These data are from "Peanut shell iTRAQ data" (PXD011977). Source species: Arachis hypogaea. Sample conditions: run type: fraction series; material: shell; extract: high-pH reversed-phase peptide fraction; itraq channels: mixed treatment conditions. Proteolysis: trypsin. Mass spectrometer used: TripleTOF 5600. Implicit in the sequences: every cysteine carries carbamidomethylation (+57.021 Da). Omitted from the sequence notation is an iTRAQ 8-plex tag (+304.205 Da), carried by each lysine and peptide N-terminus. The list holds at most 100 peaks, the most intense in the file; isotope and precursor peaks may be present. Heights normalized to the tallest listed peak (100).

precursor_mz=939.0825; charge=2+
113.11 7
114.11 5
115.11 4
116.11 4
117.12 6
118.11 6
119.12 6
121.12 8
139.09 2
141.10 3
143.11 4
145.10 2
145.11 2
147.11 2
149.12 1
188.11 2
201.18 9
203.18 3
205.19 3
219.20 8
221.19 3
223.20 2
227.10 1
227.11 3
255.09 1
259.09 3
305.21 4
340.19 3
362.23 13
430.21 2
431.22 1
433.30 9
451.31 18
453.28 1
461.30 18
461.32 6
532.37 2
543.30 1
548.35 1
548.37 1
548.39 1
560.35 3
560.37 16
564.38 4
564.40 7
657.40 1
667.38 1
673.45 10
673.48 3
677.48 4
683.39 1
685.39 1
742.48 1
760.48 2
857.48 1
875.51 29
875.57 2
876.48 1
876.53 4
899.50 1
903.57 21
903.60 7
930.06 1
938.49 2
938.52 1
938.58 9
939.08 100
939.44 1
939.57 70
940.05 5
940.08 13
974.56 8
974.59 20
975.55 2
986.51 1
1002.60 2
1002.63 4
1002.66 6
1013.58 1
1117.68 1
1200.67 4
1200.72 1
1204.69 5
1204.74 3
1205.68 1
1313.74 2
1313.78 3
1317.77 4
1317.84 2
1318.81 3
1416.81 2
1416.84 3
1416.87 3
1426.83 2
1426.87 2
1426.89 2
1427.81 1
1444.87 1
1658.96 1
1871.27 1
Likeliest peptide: GVVLSDVPEILK
Chance of being right: 0.99
PTMs: only the fixed ones; Calculated monoisotopic mass: 1876.1495 Da; Mass error: +0.5 ppm; Share of listed intensity explained: 72%; Bonds covered: 10 of 11; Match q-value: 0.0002; Precursor neutral mass: 1876.150 Da
Labelled peaks: 113.11 (reporter ion); 114.11 (reporter ion); 115.11 (reporter ion); 116.11 (reporter ion); 117.12 (reporter ion); 118.11 (reporter ion); 119.12 (reporter ion); 121.12 (reporter ion); 305.21 (intact tag); 362.23 (b1); 433.30 (a2); 451.31 (y1); 461.30 (b2); 532.37 (a3); 560.37 (b3); 564.40 (y2); 673.45 (b4); 677.48 (y3); 742.48 (b5-H2O); 760.48 (b5); 857.48 (b6-H2O); 875.51 (b6); 903.57 (y5); 930.06 (prec-H2O²⁺); 939.08 (prec²⁺); 939.57 (prec²⁺ M+1); 940.08 (prec²⁺ M+2); 974.59 (b7); 1002.66 (y6); 1117.68 (y7); 1200.67 (b9); 1204.69 (y8); 1313.74 (b10); 1317.77 (y9); 1416.87 (y10); 1426.83 (b11)